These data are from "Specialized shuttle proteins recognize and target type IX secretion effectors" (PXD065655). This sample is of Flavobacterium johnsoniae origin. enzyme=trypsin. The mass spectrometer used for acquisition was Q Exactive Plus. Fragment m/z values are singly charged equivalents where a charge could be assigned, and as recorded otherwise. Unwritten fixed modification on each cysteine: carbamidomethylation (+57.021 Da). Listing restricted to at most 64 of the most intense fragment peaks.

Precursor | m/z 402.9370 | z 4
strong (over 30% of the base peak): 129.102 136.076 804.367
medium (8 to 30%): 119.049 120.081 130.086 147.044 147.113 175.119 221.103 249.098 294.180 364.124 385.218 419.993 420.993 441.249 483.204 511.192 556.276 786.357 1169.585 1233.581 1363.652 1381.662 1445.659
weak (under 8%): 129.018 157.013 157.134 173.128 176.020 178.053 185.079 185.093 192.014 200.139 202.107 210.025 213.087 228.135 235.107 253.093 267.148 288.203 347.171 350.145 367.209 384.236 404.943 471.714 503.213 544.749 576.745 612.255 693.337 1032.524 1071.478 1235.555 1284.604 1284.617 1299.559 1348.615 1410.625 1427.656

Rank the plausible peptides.
YPDHM[Oxidation]KQHDFFK
Estimated confidence: probable, 95%

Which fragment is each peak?
mz,ion
120.081,F immonium
129.102,y1-H2O
130.086,y1-NH3
136.076,Y immonium
147.113,y1
185.093,PD-CO internal
213.087,PD internal
253.093,DH internal
294.180,y2
347.171,y5 2+
350.145,PDH internal
441.249,y3
556.276,y4
693.337,y5
804.367,y6-NH3
1032.524,y8-CH4SO
1169.585,y9-CH4SO
1233.581,y9
1284.604,y10-CH4SO
1348.615,y10
1381.662,y11-CH4SO
1427.656,y11-H2O
1445.659,y11

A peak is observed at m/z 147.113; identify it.
That's y1 at m/z 147.113, in other words the last residue (K), charge 1+.

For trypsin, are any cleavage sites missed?
Missed sites: 1, after K6.